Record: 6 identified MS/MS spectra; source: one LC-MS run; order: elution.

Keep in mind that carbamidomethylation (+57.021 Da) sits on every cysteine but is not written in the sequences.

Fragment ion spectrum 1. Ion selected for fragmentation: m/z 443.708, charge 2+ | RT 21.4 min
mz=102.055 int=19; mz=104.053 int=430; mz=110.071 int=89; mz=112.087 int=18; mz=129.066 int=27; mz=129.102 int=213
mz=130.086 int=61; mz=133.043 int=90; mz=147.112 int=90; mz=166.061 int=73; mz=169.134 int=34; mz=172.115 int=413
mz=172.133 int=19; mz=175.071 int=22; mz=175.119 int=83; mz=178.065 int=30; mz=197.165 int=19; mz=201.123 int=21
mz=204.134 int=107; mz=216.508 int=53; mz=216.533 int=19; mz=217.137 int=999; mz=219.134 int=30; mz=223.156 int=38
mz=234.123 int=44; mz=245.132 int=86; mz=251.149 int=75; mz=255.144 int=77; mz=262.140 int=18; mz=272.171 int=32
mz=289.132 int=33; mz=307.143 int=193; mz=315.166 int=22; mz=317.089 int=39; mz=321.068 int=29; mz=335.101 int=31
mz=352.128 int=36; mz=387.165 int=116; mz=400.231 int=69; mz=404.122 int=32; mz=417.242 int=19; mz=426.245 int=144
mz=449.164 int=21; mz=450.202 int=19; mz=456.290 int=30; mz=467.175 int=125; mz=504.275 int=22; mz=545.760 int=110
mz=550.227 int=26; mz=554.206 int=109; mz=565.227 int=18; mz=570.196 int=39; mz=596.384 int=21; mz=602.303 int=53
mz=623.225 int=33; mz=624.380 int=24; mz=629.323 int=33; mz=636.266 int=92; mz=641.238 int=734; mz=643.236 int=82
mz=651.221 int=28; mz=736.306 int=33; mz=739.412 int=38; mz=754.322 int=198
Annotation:
| m/z | ion |
|---|---|
| 147.11 | y1 |
| 204.13 | y2 |
| 450.20 | y4 |
| 565.23 | y5 |
| 636.27 | y6 |
| 387.17 | y7++ |
| 251.15 | b2 |
| 129.10 | y1-H2O |
| 130.09 | y1-NH3 |
| 223.16 | a2 |
| 104.05 | M immonium |
| 110.07 | H immonium |
Top hit: IHADMDGK
Reliability: 99%
Cleavages seen: 6 of 7; Protein match: PH and SEC7 domain-containing protein 3 (PSD3, Q9NYI0); Neutral mass: 885.401 Da
Likely also present: MLSSCCK, charge 2, m/z 443.19; its peaks: b2 245.13, y2 307.14, y3 467.18, y4 554.21, y5 641.24, y6 754.32

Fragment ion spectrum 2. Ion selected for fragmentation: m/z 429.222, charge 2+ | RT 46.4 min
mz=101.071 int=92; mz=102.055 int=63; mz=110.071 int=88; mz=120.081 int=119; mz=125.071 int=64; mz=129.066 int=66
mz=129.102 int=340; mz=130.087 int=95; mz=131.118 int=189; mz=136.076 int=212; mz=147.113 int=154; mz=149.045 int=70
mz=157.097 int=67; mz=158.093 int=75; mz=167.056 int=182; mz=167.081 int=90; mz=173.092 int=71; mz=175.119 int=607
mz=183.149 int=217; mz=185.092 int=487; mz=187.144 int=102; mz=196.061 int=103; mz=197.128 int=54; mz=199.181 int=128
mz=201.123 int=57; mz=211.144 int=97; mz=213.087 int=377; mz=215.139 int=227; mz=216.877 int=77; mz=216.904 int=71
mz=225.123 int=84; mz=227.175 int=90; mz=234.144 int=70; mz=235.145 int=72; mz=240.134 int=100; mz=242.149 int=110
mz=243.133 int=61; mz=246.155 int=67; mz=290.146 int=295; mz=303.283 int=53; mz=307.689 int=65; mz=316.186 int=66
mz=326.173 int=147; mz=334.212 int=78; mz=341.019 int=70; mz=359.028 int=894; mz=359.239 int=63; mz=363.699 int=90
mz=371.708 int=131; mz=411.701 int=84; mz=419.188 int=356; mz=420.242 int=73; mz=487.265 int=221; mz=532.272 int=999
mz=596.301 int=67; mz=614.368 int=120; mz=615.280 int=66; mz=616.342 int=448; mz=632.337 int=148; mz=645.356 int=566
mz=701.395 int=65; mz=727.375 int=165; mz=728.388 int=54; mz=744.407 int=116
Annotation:
| m/z | ion |
|---|---|
| 147.11 | y1 |
| 532.27 | y5 |
| 645.36 | y6 |
| 371.71 | y7++ |
| 213.09 | b2 |
| 326.17 | b3 |
| 596.30 | b6 |
| 129.10 | y1-H2O |
| 130.09 | y1-NH3 |
| 185.09 | a2 |
| 101.07 | Q immonium |
Top hit: DPLQAADK
Reliability: 95%
Cleavages seen: 5 of 7; Protein match: Adhesion G protein-coupled receptor L2 (ADGRL2, O95490); Neutral mass: 856.429 Da

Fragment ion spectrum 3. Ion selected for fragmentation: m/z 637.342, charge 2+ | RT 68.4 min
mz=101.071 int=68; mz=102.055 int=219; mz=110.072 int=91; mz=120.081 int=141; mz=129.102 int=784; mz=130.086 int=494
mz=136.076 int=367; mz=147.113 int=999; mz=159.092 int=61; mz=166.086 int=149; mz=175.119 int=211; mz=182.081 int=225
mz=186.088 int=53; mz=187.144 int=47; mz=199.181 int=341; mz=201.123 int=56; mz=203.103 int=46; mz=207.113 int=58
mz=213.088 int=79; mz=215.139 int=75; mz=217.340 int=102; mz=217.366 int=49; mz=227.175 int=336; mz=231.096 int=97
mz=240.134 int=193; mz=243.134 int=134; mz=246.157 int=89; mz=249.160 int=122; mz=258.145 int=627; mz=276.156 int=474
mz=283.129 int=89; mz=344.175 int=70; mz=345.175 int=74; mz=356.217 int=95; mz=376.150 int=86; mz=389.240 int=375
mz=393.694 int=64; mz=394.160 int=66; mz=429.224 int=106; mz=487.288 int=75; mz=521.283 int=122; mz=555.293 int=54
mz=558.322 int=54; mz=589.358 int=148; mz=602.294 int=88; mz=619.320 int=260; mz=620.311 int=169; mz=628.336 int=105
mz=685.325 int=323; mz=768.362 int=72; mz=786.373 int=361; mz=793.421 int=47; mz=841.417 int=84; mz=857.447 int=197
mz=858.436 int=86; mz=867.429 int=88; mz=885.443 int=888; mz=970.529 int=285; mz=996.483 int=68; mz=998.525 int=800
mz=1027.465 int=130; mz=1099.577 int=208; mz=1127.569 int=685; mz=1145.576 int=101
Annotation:
| m/z | ion |
|---|---|
| 147.11 | y1 |
| 276.16 | y2 |
| 389.24 | y3 |
| 589.36 | y5 |
| 487.29 | y8++ |
| 186.09 | b2 |
| 685.33 | b6 |
| 786.37 | b7 |
| 393.69 | b7++ |
| 885.44 | b8 |
| 998.53 | b9 |
| 1127.57 | b10 |
| 129.10 | y1-H2O |
| 130.09 | y1-NH3 |
| 258.15 | y2-H2O |
| 768.36 | b7-H2O |
| 867.43 | b8-H2O |
| 857.45 | a8 |
| 970.53 | a9 |
| 1099.58 | a10 |
| 628.34 | parent-H2O++ |
| 201.12 | int(TV) |
| 215.14 | int(LE-CO) |
| 243.13 | int(LE) |
| 102.06 | E immonium |
Top hit: ANDRLDTVLEK
Reliability: 99%
Cleavages seen: 7 of 10; Protein match: Microtubule-associated protein 2 (MAP2, P11137); Neutral mass: 1272.669 Da

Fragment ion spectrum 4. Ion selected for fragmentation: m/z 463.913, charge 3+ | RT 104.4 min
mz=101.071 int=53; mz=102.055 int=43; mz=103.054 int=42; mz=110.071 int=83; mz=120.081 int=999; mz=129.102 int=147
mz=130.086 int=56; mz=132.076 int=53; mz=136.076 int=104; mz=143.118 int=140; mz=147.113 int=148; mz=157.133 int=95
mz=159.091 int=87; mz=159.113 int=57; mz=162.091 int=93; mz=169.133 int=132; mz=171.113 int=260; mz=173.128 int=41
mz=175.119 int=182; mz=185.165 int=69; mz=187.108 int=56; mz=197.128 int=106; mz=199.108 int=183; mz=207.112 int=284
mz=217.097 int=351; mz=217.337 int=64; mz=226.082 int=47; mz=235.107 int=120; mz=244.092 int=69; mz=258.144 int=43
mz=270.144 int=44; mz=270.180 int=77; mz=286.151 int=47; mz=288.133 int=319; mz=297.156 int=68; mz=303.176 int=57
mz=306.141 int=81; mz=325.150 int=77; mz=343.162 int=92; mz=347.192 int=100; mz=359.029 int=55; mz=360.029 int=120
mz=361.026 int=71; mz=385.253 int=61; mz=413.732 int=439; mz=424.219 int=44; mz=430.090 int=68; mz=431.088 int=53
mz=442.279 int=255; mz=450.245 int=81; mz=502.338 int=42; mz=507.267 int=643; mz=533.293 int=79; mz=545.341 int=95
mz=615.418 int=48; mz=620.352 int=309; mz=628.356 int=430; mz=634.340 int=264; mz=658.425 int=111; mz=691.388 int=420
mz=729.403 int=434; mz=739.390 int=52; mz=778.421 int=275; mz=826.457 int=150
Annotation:
| m/z | ion |
|---|---|
| 147.11 | y1 |
| 347.19 | y3 |
| 533.29 | y5 |
| 634.34 | y6 |
| 244.09 | b2 |
| 343.16 | b3 |
| 129.10 | y1-H2O |
| 130.09 | y1-NH3 |
| 258.14 | y2-H2O |
| 226.08 | b2-H2O |
| 325.15 | b3-H2O |
| 424.22 | b4-H2O |
| 102.06 | a1 |
| 101.07 | Q immonium |
Top hit: ENVVQSVTSVAEK
Reliability: 90%
Cleavages seen: 6 of 12; Protein match: Gamma-synuclein (SNCG, O76070); Neutral mass: 1388.717 Da
Likely also present: FSALGFGAR, charge 2, m/z 463.25; its peaks: y1 175.12, b2 235.11, y3 303.18, y4 450.25, y5 507.27, y6 620.35, y7 691.39, y8 778.42

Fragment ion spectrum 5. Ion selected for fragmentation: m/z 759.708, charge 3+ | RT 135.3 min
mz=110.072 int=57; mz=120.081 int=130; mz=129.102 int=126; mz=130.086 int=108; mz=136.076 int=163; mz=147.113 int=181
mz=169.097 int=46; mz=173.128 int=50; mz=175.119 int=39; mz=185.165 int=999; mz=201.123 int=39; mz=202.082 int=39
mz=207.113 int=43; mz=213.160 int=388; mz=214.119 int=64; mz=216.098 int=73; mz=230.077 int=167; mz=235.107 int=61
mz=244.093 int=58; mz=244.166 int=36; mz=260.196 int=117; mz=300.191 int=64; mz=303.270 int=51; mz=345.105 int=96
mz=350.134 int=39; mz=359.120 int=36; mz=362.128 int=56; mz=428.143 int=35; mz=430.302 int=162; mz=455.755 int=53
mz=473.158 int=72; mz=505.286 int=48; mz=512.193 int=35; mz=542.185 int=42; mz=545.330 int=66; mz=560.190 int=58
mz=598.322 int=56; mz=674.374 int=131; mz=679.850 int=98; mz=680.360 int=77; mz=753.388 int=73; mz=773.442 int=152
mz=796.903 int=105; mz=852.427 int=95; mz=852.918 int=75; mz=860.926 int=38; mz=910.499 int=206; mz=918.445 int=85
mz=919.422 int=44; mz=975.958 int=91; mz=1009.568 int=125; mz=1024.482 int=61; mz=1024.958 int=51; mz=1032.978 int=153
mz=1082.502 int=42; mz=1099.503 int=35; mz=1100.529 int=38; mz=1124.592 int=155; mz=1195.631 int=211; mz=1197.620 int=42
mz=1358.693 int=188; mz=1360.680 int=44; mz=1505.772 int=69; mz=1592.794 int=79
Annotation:
| m/z | ion |
|---|---|
| 147.11 | y1 |
| 260.20 | y2 |
| 430.30 | y4 |
| 545.33 | y5 |
| 674.37 | y6 |
| 773.44 | y7 |
| 910.50 | y8 |
| 455.76 | y8++ |
| 1009.57 | y9 |
| 505.29 | y9++ |
| 1124.59 | y10 |
| 1195.63 | y11 |
| 598.32 | y11++ |
| 1358.69 | y12 |
| 679.85 | y12++ |
| 1505.77 | y13 |
| 753.39 | y13++ |
| 1592.79 | y14 |
| 796.90 | y14++ |
| 860.93 | y15++ |
| 918.45 | y16++ |
| 975.96 | y17++ |
| 1032.98 | y18++ |
| 1082.50 | y19++ |
| 213.16 | b2 |
| 919.42 | b8 |
| 129.10 | y1-H2O |
| 130.09 | y1-NH3 |
| 852.43 | y15-NH3++ |
| 185.17 | a2 |
| 202.08 | int(ND-CO) |
| 207.11 | int(SF-CO) |
| 214.12 | int(VN) |
| 216.10 | int(QS) |
| 230.08 | int(ND) |
| 235.11 | int(SF) |
| 244.09 | int(DQ) |
| 345.11 | int(NDD) |
| 350.13 | int(YAD) |
| 359.12 | int(DDQ) |
| 110.07 | H immonium |
| 120.08 | F immonium |
| 136.08 | Y immonium |
Top hit: IVNDDQSFYADVHVEDGLIK
Reliability: 99%
Cleavages seen: 18 of 19; Protein match: Dihydropyrimidinase-related protein 4 (DPYSL4, O14531); Neutral mass: 2276.102 Da

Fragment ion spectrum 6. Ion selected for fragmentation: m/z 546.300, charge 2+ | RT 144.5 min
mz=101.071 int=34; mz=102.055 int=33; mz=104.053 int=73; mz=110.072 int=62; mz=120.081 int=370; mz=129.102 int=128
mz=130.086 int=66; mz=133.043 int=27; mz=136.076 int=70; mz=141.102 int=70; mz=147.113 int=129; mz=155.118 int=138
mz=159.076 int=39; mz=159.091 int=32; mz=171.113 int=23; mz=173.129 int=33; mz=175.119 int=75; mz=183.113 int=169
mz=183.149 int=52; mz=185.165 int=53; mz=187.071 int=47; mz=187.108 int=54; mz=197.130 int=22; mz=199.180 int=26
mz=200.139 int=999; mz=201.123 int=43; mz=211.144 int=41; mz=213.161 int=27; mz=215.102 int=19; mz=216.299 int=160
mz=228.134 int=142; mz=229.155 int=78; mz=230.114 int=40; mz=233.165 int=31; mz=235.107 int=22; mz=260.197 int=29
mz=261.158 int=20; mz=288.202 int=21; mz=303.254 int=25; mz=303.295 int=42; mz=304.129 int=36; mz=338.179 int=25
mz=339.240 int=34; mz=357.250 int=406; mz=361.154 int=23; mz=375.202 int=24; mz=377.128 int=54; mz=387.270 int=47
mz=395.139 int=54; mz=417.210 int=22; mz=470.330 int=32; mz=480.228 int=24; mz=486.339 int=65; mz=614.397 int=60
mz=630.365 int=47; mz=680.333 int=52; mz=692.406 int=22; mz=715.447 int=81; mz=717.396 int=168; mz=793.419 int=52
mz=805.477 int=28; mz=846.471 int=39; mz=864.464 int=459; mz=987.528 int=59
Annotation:
| m/z | ion |
|---|---|
| 147.11 | y1 |
| 260.20 | y2 |
| 357.25 | y3 |
| 470.33 | y4 |
| 630.37 | y5 |
| 717.40 | y6 |
| 864.46 | y7 |
| 228.13 | b2 |
| 375.20 | b3 |
| 129.10 | y1-H2O |
| 130.09 | y1-NH3 |
| 339.24 | y3-H2O |
| 200.14 | a2 |
| 183.15 | int(LP-CO) |
| 211.14 | int(LP) |
| 233.17 | int(IF-CO) |
| 235.11 | int(FS) |
| 261.16 | int(IF) |
| 361.15 | int(SCL) |
| 377.13 | int(FSC-H2O) |
| 395.14 | int(FSC) |
| 120.08 | F immonium |
| 133.04 | C(cam) immonium |
Top hit: NIFSCLPLK
Reliability: 99%
Cleavages seen: 7 of 8; Protein match: Epoxide hydrolase 4 (EPHX4, Q8IUS5); Neutral mass: 1090.585 Da

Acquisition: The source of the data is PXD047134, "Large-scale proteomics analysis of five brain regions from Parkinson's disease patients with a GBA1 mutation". Sampled organism(s): Homo sapiens. Conditions of this sample: material: brain tissue; clinical group: idiopathic Parkinson's disease. The digest was prepared with trypsin. Run on Q Exactive HF, fragmented with HCD.